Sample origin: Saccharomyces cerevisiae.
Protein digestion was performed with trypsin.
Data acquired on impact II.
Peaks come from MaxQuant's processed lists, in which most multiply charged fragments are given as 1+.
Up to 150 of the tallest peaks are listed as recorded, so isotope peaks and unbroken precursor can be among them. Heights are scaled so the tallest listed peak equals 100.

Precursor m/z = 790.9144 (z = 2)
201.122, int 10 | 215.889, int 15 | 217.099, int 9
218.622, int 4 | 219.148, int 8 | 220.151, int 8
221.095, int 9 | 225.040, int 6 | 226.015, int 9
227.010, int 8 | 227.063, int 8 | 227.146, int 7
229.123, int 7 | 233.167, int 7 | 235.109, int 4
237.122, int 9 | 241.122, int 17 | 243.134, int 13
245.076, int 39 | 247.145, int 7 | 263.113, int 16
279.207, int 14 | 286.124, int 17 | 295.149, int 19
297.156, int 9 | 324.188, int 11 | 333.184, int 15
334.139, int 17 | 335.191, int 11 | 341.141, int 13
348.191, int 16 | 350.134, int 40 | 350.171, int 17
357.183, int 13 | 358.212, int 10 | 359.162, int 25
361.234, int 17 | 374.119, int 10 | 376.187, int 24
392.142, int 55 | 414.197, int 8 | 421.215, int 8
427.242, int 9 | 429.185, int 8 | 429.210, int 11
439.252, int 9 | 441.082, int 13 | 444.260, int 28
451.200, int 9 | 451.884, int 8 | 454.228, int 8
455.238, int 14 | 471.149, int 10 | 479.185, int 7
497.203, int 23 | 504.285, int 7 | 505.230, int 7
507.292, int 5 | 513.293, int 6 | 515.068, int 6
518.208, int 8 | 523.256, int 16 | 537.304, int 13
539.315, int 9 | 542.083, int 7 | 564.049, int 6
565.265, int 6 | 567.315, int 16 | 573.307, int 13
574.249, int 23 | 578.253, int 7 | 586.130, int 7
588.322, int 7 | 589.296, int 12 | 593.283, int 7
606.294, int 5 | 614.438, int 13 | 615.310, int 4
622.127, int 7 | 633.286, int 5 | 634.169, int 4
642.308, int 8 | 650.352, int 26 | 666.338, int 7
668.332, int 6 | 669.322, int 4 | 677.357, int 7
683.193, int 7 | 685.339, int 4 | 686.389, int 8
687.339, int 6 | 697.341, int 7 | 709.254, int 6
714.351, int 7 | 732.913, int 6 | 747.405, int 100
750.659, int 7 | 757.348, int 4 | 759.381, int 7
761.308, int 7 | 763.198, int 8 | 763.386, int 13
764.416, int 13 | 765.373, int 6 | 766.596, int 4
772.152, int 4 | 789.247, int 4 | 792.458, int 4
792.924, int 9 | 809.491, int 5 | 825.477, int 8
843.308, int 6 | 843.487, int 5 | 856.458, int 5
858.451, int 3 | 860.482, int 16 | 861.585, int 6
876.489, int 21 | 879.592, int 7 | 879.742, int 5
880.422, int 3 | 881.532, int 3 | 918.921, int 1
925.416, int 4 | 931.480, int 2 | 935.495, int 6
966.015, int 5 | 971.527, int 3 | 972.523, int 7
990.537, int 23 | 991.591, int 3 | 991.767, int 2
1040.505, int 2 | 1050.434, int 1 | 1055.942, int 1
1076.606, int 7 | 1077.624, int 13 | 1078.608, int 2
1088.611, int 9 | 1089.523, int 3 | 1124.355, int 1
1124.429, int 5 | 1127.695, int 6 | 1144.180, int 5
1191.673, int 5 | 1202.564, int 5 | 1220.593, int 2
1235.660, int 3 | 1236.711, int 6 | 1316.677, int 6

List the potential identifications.
EDFLSILPENLYK
Est. probability: 99%

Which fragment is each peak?
227.063 -> b2-H2O; 245.076 -> b2; 392.142 -> b3; 505.230 -> b4; 537.304 -> y4; 574.249 -> b5-H2O; 666.338 -> y5; 687.339 -> b6-H2O; 763.386 -> y6; 876.489 -> y7; 972.523 -> y8-NH3; 1076.606 -> y9

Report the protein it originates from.
Protein PET54 (PET54, P10834), residues 66 to 78.

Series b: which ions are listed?
b2, b3 and b4.